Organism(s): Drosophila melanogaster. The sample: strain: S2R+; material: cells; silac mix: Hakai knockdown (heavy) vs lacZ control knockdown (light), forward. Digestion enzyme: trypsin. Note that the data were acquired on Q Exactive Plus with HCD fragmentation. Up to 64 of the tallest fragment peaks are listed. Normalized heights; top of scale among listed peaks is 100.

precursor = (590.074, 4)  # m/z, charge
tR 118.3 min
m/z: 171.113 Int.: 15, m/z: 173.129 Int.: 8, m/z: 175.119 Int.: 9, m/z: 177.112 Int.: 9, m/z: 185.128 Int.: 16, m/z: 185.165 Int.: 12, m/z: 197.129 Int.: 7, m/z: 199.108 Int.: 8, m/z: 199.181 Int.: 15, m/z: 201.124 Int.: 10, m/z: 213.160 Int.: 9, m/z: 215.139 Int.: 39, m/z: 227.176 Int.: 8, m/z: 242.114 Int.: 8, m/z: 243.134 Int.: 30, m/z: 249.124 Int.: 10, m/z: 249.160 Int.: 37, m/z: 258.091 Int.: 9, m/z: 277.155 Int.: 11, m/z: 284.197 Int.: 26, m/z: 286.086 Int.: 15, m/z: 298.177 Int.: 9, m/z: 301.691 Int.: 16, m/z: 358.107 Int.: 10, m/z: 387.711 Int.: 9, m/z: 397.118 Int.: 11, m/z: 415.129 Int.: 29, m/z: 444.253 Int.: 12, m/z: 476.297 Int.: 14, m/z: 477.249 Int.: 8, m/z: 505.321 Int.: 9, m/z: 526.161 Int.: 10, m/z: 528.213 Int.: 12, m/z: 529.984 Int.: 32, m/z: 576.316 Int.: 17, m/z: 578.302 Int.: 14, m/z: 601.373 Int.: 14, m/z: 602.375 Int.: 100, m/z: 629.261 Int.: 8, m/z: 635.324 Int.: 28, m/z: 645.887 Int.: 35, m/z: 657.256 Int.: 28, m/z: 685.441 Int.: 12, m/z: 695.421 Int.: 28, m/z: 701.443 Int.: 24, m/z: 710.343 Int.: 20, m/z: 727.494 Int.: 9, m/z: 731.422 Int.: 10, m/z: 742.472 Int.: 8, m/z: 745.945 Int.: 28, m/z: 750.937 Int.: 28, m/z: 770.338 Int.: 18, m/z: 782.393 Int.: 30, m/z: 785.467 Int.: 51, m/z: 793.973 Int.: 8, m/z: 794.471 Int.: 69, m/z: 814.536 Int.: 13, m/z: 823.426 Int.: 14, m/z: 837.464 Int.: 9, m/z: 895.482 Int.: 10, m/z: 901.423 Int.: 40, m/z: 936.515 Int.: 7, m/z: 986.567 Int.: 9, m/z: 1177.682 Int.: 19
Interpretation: LEGC[+125.0477]ELPTVLPEHLVPPSK[+8.0142]R[+10.0083]
Match probability: 99%
Modified residues: N-ethylmaleimide on C4, a heavy SILAC label on K19 and a heavy SILAC label on R20
Chemical formula: C93[13C]12H171N21[15N]6O31S
Calculated mass: 2356.2580 Da
Intensity explained: 63%
Backbone bonds with an ion: 13 of 19
Neutral mass: 2356.267 Da
Residues whose order the peaks leave open: L1-E2, G3-C4, P11-E12, H13-L14, P17-K19
Ion assignments: 171.113 = internal-PT-CO; 173.129 = internal-TV-CO; 185.128 = y1; 185.165 = internal-VL-CO; 197.129 = internal-VP; 199.108 = internal-PT; 201.124 = internal-TV; 213.160 = internal-VL; 215.139 = a2; 243.134 = b2; 258.091 = internal-GC[+125.0477]-CO; 286.086 = internal-GC[+125.0477]; 298.177 = internal-PTV; 301.691 = y5^2; 358.107 = internal-C[+125.0477]E; 397.118 = internal-EGC[+125.0477]-H2O; 415.129 = internal-EGC[+125.0477]; 476.297 = y8^2; 477.249 = internal-LPEH; 505.321 = y4; 528.213 = b4; 529.984 = y14^3; 576.316 = internal-PEHLV; 602.375 = y5; 629.261 = a5; 645.887 = y11^2; 657.256 = b5; 695.421 = y12^2; 701.443 = y6; 745.945 = y13^2; 770.338 = b6; 785.467 = y14-H2O^2; 794.471 = y14^2; 1177.682 = y10